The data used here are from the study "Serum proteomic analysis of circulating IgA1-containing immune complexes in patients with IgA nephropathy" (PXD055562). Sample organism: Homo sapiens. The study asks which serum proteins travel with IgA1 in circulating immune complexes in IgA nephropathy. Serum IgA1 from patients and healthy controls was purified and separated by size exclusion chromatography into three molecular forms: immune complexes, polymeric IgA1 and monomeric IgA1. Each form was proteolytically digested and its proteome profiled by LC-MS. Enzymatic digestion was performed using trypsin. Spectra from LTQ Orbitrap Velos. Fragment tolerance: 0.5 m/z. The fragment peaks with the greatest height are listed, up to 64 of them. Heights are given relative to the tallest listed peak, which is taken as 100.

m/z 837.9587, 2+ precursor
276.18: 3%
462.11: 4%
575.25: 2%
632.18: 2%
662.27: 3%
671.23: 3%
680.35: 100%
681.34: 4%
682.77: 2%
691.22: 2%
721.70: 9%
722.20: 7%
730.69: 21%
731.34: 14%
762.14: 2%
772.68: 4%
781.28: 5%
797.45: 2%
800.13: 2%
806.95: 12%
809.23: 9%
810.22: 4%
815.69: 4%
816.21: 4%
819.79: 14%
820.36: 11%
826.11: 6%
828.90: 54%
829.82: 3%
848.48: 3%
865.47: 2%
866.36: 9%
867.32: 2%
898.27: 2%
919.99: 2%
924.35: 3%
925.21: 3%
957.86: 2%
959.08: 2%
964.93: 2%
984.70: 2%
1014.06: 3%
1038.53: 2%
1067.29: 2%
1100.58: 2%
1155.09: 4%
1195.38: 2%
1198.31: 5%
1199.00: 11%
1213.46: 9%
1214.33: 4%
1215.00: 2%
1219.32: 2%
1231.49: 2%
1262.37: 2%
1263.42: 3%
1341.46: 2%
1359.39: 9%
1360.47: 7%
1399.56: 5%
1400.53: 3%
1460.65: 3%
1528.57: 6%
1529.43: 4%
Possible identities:
1. ITTPPLKDFSLWEK [confident, 99%]
Error: -0.0 ppm | Intensity explained: 63% | Bonds covered: 10 of 13 | From protein: Apolipoprotein B-100 (APOB, P04114) | Location: 3142-3155 | Organism: Homo sapiens | Termini: one end was not made by the enzyme
Annotated peaks:
276.18: 3% [?]
462.11: 4% [y3]
575.25: 2% [?]
632.18: 2% [?]
662.27: 3% [y5]
671.23: 3% [y11-H2O(2+)]
680.35: 100% [y11(2+)]
681.34: 4% [?]
682.77: 2% [?]
691.22: 2% [?]
721.70: 9% [y12-H2O(2+)]
722.20: 7% [?]
730.69: 21% [y12(2+)]
731.34: 14% [?]
762.14: 2% [?]
772.68: 4% [?]
781.28: 5% [y13(2+)]
797.45: 2% [?]
800.13: 2% [?]
806.95: 12% [?]
809.23: 9% [y6]
810.22: 4% [y6+i]
815.69: 4% [?]
816.21: 4% [?]
819.79: 14% [?]
820.36: 11% [?]
826.11: 6% [?]
828.90: 54% [precursor-H2O(2+)]
829.82: 3% [?]
848.48: 3% [?]
865.47: 2% [?]
866.36: 9% [b8]
867.32: 2% [b8+i]
898.27: 2% [?]
919.99: 2% [?]
924.35: 3% [y7]
925.21: 3% [?]
957.86: 2% [?]
959.08: 2% [?]
964.93: 2% [?]
984.70: 2% [?]
1014.06: 3% [?]
1038.53: 2% [?]
1067.29: 2% [?]
1100.58: 2% [?]
1155.09: 4% [?]
1195.38: 2% [?]
1198.31: 5% [?]
1199.00: 11% [?]
1213.46: 9% [b11]
1214.33: 4% [b11+i]
1215.00: 2% [?]
1219.32: 2% [?]
1231.49: 2% [?]
1262.37: 2% [y10]
1263.42: 3% [?]
1341.46: 2% [?]
1359.39: 9% [y11]
1360.47: 7% [y11+i]
1399.56: 5% [b12]
1400.53: 3% [b12+i]
1460.65: 3% [y12]
1528.57: 6% [b13]
1529.43: 4% [b13+i]